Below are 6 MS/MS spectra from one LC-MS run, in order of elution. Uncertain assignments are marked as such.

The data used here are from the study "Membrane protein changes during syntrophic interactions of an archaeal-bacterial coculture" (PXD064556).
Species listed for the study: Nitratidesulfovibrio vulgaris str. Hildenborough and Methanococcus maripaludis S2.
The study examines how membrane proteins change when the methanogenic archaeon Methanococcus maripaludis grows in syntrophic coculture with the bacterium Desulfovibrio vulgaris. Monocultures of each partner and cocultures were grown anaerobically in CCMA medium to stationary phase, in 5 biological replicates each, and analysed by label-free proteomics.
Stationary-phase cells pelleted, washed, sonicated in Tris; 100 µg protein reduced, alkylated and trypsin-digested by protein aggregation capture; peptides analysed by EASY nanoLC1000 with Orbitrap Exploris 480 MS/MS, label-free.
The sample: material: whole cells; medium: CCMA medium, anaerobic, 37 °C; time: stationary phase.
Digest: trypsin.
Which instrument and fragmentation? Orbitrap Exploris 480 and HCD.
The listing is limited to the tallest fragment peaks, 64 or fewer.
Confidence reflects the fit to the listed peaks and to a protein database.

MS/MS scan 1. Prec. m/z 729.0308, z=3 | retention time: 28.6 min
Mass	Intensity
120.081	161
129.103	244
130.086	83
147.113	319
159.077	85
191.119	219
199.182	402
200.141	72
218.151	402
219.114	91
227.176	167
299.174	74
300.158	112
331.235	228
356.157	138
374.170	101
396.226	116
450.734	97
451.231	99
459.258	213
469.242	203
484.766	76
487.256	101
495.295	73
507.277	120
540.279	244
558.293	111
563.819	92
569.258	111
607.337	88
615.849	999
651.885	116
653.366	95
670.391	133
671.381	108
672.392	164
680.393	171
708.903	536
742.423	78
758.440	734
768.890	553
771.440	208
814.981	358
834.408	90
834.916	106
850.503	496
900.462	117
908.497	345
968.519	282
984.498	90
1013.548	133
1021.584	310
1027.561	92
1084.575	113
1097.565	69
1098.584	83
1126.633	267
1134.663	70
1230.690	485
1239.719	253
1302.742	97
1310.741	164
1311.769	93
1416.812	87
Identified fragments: 120.081: imm F; 129.103: y1-18; 130.086: y1-17; 147.113: y1; 191.119: a2; 219.114: b2; 484.766: y9^2; 540.279: y10-18^2; 742.423: y7; 768.890: y15^2; 834.408: y16^2; 834.916: y16^2 13C; 968.519: y9; 1097.565: y10
Possible sequences:
- AFGELMPGDGIEPEGPVREGK - 0.90
Formula: C95H149N25O32S | Precursor mass error: +8.4 ppm | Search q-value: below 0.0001 | Stretches of unproven order: A1-F2, G3-L5, P7-I11, P13-E14, G15-G20
Looks chimeric with: ILPGDRVEFVLAK (2+), giving 218.151: y2; 227.176: b2; 331.235: y3; 1027.561: b9; 1126.633: b10; 1230.690: y11; 1239.719: b11

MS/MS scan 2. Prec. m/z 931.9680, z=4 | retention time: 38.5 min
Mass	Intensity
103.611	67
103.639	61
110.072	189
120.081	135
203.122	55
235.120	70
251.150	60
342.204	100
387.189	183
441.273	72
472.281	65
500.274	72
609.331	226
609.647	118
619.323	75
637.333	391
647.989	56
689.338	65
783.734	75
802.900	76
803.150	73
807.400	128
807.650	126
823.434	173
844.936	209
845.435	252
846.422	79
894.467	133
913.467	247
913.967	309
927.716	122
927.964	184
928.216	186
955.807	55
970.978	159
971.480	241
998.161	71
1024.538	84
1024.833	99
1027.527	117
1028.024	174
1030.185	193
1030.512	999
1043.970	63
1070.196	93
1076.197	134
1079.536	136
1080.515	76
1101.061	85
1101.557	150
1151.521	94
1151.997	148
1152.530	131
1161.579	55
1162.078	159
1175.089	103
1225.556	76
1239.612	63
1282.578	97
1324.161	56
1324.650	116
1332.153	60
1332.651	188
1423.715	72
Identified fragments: 110.072: imm H; 120.081: imm F; 823.434: y7; 894.467: y8; 927.716: precursor-17^4; 927.964: precursor-17^4 13C; 928.216: precursor-17^4 13C2; 1079.536: y10; 1161.579: b21^2
Possible sequences:
- VATFTLPADRDPWASVWHEAAPVQGQAGDTLVYR - 0.60

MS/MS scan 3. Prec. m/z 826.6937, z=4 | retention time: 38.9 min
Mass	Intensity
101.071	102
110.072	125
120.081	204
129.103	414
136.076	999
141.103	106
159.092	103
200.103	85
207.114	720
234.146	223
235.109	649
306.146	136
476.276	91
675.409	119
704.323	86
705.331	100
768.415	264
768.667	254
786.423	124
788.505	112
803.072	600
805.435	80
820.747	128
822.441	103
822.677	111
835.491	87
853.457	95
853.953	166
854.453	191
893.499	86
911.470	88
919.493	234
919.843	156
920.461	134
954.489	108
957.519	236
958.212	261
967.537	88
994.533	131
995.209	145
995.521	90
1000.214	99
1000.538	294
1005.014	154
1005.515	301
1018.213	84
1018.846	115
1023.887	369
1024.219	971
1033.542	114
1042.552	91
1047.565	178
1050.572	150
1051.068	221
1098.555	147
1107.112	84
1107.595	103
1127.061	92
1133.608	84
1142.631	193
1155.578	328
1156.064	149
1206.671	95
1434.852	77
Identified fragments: 101.071: imm Q; 110.072: imm H; 120.081: imm F; 129.103: y1-18; 136.076: imm Y; 159.092: imm W; 200.103: int(AQ); 207.114: a2; 234.146: y2; 235.109: b2; 306.146: b3; 476.276: y4; 675.409: y6; 788.505: y7; 822.441: precursor-17^4; 835.491: y14^2; 957.519: y16^2; 1000.214: y25^3; 1023.887: y26^3; 1024.219: b26^3; 1047.565: y27^3; 1050.572: y17^2; 1051.068: y17^2 13C; 1107.112: y18^2; 1133.608: y19-18^2; 1142.631: y19^2; 1206.671: y20^2
Possible sequences:
- YAAQDTELKALWEDHVLFEKQLAKLESK - 0.90
Formula: C151H235N37O46 | Precursor mass error: +8.2 ppm | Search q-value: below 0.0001 | Stretches of unproven order: Q4-L8, E13-D14, H15-Q21, A23-K24, L25-E26, S27-K28

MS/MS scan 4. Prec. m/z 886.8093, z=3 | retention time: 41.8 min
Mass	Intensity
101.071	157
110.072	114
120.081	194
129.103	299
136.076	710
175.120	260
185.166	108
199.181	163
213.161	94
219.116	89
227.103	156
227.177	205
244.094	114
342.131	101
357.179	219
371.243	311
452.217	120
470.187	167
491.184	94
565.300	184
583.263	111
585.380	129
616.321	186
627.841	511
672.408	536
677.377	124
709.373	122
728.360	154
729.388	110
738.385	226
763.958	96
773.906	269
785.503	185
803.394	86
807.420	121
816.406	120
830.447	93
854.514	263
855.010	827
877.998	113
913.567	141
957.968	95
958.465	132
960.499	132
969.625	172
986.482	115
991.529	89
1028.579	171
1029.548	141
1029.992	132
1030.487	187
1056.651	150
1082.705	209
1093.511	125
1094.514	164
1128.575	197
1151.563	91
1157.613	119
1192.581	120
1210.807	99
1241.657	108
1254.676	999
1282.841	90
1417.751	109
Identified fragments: 101.071: imm Q; 136.076: imm Y; 175.120: y1; 185.166: int(IV-28); 199.181: a2; 213.161: int(IV); 227.103: int(PE); 227.177: b2; 244.094: int(DQ); 342.131: int(PED); 357.179: int(DQI); 371.243: y3; 452.217: int(PEGPA); 470.187: int(PEDQ); 565.300: int(PEGPAL); 585.380: y5; 627.841: y11^2; 672.408: y6; 677.377: b6; 709.373: y12^2; 785.503: y7; 913.567: y8; 960.499: b9; 991.529: y18^2; 1028.579: y9; 1128.575: b11; 1157.613: y10; 1241.657: b12; 1254.676: y11; 1417.751: y12
Possible sequences:
- LIVGYMPEGPALYPEDQISTLPVR - 0.99
Formula: C122H192N28O36S | Precursor mass error: +10.7 ppm | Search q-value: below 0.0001 | Stretches of unproven order: V3-M6, P7-G9, P10-A11, T20-L21, P22-V23

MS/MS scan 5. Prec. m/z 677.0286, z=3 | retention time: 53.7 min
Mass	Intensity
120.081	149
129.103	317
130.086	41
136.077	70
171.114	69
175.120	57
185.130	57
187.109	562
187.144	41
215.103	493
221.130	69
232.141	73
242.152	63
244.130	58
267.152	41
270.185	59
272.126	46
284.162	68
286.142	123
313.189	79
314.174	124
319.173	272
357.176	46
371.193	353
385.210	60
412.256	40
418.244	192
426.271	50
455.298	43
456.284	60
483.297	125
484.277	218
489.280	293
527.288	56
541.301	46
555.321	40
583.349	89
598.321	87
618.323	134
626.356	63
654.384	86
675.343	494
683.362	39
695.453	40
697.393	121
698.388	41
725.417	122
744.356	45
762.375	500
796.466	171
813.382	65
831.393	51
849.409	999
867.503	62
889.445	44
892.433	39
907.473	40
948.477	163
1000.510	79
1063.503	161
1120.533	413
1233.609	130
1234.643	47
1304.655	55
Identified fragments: 171.114: int(GI); 175.120: y1; 185.130: int(AL); 187.109: a2; 215.103: b2; 232.141: y2; 242.152: int(VAA); 244.130: int(VSG); 272.126: int(GDV); 286.142: int(LGD); 313.189: int(VAAA); 314.174: b3; 319.173: y3; 357.176: int(ALGD); 371.193: b4; 385.210: int(LGDV); 418.244: y4; 456.284: a5; 484.277: b5; 489.280: y5; 583.349: b6; 618.323: y6; 654.384: b7; 675.343: y7; 725.417: b8; 762.375: y8; 796.466: b9; 831.393: y9-18; 849.409: y9; 948.477: y10; 1063.503: y11; 1120.533: y12; 1233.609: y13; 1304.655: y14
Possible sequences:
- DVVGIVAAALGDVSSGEAVSGR - 0.99
Formula: C85H145N25O32 | Precursor mass error: +7.5 ppm | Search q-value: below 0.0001 | Stretches of unproven order: D1-V2

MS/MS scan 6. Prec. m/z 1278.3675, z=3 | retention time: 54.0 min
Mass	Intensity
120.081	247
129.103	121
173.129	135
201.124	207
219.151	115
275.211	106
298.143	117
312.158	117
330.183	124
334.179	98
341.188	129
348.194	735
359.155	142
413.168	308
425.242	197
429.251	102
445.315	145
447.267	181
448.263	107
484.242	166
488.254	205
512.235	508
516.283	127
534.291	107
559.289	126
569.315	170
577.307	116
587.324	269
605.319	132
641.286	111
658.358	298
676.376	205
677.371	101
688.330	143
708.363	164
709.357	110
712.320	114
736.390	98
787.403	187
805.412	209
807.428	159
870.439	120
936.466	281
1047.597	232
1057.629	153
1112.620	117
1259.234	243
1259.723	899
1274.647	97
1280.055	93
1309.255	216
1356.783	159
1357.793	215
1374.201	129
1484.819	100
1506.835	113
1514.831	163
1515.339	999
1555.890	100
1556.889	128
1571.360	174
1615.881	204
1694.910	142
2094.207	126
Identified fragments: 120.081: imm F; 129.103: y1-18; 173.129: a2; 201.124: b2; 275.211: y2; 298.143: int(AEP); 312.158: int(DVP); 330.183: b3-18; 334.179: int(FVS); 348.194: b3; 359.155: int(SAAE); 413.168: int(PAED); 425.242: int(PVVE); 429.251: b4-18; 445.315: y4; 447.267: b4; 512.235: int(PAEDV); 516.283: b5-18; 534.291: b5; 587.324: b6-18; 605.319: b6; 658.358: b7-18; 676.376: b7; 787.403: b8-18; 805.412: b8; 1057.629: y10; 1259.234: y24^2; 1356.783: y13; 1357.793: y13 13C; 1484.819: y14; 1514.831: y29^2; 1555.890: y15; 1556.889: y15 13C
Possible sequences:
- SIFVSAAEPAEDVPVVEPVDLLAQGLEGEELALAVKK - 0.90
Formula: C173H282N40O57 | Precursor mass error: +10.7 ppm | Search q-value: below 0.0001 | Stretches of unproven order: S1-I2, P9-V13, P14-L22, G25-E27, G28-L33, A34-V35